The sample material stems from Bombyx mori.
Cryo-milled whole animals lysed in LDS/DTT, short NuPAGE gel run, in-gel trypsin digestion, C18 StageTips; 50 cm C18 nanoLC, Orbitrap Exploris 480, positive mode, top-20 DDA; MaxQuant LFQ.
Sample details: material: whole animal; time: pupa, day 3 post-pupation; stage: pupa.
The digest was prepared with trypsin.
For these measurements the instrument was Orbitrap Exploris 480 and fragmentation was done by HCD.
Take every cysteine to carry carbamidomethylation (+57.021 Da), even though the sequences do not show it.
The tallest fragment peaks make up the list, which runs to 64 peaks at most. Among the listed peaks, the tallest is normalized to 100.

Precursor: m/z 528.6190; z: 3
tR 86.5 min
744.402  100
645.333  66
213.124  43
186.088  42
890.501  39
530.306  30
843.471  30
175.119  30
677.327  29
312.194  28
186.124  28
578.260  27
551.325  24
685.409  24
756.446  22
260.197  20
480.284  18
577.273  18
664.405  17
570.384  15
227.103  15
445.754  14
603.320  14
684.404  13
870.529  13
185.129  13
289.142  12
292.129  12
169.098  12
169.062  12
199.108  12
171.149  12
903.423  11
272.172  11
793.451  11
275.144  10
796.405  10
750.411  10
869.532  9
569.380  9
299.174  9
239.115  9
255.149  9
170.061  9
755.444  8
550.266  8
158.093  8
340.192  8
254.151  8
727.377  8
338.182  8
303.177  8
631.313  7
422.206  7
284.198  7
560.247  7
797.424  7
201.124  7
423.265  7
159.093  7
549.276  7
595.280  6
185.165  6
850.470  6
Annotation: 260.197 y2, 289.142 b5-18^2, 292.129 internal AGY, 338.182 internal THV, 423.265 y3, 445.754 y8^2, 480.284 y4, 551.325 y5, 577.273 b5-18, 578.260 b5-17, 595.280 b5, 631.313 internal PELAGY, 664.405 y6, 677.327 b6-17, 793.451 y7, 890.501 y8, 903.423 b8-17
Suggested sequence: QDITHVPELAGYLK (0.99)
Mods: none | Intensity explained: 26% | Bond coverage: 8 of 13 | Residues the ladder does not order: Q1-H5, L13-K14